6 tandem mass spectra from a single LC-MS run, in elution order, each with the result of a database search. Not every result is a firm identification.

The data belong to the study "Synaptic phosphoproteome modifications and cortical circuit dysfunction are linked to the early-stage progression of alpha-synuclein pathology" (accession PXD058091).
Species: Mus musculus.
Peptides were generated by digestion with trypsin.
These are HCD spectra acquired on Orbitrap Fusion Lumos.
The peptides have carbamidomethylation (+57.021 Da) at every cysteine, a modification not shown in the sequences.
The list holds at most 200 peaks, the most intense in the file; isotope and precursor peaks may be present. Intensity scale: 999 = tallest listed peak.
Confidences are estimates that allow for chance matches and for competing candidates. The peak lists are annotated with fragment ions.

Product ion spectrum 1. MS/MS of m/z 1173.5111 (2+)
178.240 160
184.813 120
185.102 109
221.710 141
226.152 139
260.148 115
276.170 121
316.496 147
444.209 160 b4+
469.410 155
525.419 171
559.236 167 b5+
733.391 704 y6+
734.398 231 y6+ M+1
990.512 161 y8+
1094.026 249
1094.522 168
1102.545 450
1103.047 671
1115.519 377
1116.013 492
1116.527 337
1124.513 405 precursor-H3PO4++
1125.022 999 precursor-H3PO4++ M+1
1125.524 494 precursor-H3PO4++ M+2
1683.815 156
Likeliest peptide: EGKEDEAS(+79.97)TDVDEKPKETMK, 35% / EGKEDEAST(+79.97)DVDEKPKETMK, 25% / something unlisted, 40%

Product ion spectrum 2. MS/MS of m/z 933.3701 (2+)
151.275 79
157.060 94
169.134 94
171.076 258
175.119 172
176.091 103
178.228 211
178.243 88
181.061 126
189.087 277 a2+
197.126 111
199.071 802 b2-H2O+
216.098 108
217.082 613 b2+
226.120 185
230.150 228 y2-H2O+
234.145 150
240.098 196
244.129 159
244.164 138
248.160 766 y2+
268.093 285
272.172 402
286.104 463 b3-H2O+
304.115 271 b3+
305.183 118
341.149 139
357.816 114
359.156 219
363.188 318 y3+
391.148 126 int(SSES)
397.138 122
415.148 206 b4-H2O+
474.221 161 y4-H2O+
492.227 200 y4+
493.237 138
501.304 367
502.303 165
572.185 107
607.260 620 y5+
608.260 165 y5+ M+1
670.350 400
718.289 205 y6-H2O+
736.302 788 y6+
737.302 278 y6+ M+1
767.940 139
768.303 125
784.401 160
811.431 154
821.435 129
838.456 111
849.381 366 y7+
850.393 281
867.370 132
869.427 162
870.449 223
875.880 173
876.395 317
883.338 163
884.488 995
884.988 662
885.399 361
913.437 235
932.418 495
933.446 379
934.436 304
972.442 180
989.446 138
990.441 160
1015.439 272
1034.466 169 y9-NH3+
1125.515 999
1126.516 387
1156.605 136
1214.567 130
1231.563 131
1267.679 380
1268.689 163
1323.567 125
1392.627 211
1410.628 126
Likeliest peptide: ESSEST(+79.97)NTTIEDEDTK, 35% / ESSES(+79.97)TNTTIEDEDTK, 30% / ESSESTNT(+79.97)TIEDEDTK, 20% / something unlisted, 15%

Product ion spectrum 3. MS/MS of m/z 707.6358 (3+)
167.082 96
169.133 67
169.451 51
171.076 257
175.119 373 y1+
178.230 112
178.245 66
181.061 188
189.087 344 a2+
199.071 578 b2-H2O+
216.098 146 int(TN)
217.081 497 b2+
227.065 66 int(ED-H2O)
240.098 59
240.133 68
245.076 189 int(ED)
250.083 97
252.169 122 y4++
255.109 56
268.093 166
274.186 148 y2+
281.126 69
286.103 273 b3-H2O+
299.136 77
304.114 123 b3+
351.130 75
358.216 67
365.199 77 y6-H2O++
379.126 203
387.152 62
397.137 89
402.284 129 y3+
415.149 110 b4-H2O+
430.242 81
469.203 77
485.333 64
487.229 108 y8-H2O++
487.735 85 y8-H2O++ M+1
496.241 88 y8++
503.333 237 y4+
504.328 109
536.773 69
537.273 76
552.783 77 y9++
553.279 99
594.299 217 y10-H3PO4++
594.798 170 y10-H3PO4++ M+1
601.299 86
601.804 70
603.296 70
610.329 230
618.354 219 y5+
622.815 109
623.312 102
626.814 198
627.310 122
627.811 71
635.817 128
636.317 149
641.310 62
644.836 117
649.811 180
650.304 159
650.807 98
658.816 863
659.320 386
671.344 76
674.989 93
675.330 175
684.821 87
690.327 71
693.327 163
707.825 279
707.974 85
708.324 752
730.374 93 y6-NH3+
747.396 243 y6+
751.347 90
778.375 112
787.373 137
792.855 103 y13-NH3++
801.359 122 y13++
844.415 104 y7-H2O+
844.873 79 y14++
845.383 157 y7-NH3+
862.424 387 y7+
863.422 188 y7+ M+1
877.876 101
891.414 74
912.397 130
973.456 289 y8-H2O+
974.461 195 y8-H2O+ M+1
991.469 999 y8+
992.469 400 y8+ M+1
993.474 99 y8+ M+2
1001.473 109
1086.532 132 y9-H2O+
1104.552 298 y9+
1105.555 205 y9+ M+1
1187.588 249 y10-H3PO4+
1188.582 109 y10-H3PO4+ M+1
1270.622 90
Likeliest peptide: ESSESTNTT(+79.97)IEDEDTKVR, 75% / ESSEST(+79.97)NTTIEDEDTKVR, 15% / ESSESTNT(+79.97)TIEDEDTKVR, 5%

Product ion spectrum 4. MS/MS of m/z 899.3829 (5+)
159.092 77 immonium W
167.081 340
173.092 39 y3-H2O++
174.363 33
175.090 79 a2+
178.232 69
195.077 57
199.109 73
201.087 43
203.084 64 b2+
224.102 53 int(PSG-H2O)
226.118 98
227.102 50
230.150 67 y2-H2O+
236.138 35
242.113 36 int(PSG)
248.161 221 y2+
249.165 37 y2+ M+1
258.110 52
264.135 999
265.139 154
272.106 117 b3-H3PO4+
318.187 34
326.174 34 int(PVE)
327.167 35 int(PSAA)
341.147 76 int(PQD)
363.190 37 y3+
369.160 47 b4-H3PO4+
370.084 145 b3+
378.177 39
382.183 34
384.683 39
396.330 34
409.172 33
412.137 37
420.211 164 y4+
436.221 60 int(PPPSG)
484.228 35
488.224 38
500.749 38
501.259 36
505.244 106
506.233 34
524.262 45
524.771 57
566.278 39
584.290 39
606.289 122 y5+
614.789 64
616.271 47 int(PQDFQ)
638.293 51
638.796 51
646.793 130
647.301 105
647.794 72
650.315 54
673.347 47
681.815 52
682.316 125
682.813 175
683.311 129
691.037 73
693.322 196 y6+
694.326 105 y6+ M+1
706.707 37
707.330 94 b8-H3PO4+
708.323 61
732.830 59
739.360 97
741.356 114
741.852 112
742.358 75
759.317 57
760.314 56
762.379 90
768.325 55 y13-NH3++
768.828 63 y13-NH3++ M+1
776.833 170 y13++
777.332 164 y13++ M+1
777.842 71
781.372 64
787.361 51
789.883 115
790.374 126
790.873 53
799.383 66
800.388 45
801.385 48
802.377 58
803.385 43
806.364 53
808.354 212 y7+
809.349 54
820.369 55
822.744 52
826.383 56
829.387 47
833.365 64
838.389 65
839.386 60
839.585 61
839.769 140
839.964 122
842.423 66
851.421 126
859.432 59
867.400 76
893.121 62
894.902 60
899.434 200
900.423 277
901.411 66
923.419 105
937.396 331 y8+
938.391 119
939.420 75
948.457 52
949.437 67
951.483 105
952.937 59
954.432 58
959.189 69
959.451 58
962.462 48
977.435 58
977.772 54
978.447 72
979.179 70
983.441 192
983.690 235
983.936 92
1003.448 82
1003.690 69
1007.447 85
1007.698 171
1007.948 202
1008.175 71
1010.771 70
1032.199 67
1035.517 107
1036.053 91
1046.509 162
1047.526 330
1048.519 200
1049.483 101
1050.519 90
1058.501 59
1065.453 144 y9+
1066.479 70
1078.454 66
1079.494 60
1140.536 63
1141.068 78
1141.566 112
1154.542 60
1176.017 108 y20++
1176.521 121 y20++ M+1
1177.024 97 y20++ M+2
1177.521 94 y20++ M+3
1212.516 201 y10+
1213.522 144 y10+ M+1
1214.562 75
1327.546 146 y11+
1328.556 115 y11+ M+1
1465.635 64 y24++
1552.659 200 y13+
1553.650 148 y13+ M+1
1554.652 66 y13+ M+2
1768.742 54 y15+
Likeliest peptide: MAS(+79.97)PPPSGPPSAAHTPFHQS(+79.97)PVEEKSEPQDFQEDSWGDTK, 45% / MAS(+79.97)PPPSGPPSAAHT(+79.97)PFHQSPVEEKSEPQDFQEDSWGDTK, 25% / MAS(+79.97)PPPSGPPS(+79.97)AAHTPFHQSPVEEKSEPQDFQEDSWGDTK, 10% / something unlisted, 20%

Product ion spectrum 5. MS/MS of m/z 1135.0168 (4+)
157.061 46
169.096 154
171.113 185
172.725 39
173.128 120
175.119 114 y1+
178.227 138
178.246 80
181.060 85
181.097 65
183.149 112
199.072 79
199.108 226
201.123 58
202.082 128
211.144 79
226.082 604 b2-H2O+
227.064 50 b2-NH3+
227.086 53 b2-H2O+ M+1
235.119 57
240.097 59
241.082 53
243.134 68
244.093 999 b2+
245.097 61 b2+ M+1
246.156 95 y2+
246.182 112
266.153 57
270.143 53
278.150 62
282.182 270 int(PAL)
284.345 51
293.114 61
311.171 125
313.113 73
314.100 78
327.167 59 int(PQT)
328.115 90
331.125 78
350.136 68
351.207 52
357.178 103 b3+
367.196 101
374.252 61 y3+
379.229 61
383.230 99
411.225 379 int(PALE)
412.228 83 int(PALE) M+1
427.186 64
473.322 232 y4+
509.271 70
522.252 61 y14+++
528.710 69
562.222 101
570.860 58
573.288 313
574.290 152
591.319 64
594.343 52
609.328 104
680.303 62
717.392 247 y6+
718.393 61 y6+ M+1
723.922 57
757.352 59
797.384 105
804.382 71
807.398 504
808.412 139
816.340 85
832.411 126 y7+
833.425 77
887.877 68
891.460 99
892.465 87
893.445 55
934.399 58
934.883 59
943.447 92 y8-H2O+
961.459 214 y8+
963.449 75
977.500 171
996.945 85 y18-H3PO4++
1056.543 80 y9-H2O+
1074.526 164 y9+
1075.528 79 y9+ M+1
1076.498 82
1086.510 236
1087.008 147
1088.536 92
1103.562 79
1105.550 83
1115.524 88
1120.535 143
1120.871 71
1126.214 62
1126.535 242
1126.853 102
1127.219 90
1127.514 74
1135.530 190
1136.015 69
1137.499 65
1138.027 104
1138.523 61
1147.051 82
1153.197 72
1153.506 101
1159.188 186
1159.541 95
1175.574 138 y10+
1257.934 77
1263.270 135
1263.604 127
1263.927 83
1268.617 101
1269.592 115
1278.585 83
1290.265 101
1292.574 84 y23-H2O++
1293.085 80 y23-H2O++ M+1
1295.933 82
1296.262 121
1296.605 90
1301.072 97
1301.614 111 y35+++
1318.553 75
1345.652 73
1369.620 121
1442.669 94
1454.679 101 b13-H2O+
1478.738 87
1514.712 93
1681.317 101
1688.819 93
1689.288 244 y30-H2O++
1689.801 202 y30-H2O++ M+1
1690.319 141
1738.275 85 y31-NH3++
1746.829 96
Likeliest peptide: ENIPT(+79.97)PALEPQTTVIHNPDGNKES(+79.97)TESSNTTIEDEDVKAR, 15% / ENIPT(+79.97)PALEPQTTVIHNPDGNKESTES(+79.97)SNTTIEDEDVKAR, 10% / ENIPT(+79.97)PALEPQTTVIHNPDGNKESTESS(+79.97)NTTIEDEDVKAR, 10% / ENIPT(+79.97)PALEPQTTVIHNPDGNKEST(+79.97)ESSNTTIEDEDVKAR, 10% / something unlisted, 55%

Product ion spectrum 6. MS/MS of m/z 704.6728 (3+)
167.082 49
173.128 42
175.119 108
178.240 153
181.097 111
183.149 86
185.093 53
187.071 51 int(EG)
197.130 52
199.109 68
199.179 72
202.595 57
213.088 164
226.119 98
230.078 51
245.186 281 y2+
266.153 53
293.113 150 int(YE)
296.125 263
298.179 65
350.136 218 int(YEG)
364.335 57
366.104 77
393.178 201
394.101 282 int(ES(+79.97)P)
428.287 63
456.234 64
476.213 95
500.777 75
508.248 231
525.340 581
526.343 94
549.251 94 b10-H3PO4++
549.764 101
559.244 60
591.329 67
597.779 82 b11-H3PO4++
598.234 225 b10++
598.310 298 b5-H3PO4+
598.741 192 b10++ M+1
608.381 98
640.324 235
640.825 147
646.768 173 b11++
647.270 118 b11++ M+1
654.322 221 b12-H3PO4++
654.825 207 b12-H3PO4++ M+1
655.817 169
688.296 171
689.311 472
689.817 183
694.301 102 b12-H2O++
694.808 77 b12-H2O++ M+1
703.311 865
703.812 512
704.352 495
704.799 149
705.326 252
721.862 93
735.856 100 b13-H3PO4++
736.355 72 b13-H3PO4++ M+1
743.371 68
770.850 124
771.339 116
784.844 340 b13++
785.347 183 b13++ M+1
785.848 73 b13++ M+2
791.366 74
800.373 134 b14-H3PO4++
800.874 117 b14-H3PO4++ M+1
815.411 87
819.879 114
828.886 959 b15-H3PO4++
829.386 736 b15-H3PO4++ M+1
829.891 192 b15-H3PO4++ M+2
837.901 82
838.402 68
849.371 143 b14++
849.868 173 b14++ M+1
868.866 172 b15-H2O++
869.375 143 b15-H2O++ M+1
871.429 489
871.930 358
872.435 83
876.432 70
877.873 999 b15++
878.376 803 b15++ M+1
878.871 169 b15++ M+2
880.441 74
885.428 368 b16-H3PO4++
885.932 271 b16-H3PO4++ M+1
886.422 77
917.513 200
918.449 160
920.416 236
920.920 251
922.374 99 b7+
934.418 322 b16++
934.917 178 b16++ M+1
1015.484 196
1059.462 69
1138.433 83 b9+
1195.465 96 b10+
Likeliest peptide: SRRES(+79.97)PESEGPIYEGLIL, 80% / S(+79.97)RRESPESEGPIYEGLIL, 10% / SRRESPES(+79.97)EGPIYEGLIL, 10%